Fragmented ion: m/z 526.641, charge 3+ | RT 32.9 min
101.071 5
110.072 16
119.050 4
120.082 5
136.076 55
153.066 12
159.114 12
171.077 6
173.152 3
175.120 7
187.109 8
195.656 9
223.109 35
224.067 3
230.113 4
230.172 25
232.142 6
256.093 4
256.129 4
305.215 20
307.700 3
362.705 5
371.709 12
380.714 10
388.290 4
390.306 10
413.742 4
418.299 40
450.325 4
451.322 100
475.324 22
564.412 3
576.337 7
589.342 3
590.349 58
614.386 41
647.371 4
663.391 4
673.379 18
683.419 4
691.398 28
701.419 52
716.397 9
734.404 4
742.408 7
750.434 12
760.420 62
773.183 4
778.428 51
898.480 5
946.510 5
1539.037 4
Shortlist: {"(+304.21)-IGDTSVSYK(+304.21)": "99%"}
Mods: a TMTpro tag on the N-terminus and a TMTpro tag on K9 | Monoisotopic mass: 1576.8958 Da | Share of listed intensity explained: 68% | From protein: Lamin-B1 (Lmnb1, P14733) | Location: 476-484 | Residues the ladder does not order: none
Fragment matches: 451.322 = y1 +K(+304.21), 614.386 = y2 +Y, 307.700 = y2²⁺, 701.419 = y3 +S, 418.299 = b1 +(+304.21)-I, 475.324 = b2 +G, 590.349 = b3 +D, 691.398 = b4 +T, 778.428 = b5 +S, 760.420 = b5-H2O, 390.306 = a1, 750.434 = a5, 159.114 = int SV-CO, 187.109 = int SV, 136.076 = imm. Y, 305.215 = cleaved tag

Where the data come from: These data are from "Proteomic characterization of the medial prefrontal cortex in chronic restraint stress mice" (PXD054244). This one is from Mus musculus. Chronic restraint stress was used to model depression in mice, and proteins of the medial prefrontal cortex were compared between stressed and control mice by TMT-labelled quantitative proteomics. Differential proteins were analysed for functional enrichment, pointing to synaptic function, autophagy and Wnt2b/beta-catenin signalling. The sample: material: medial prefrontal cortex. The protease used was trypsin. The experiment used Orbitrap Fusion Lumos as its mass spectrometer.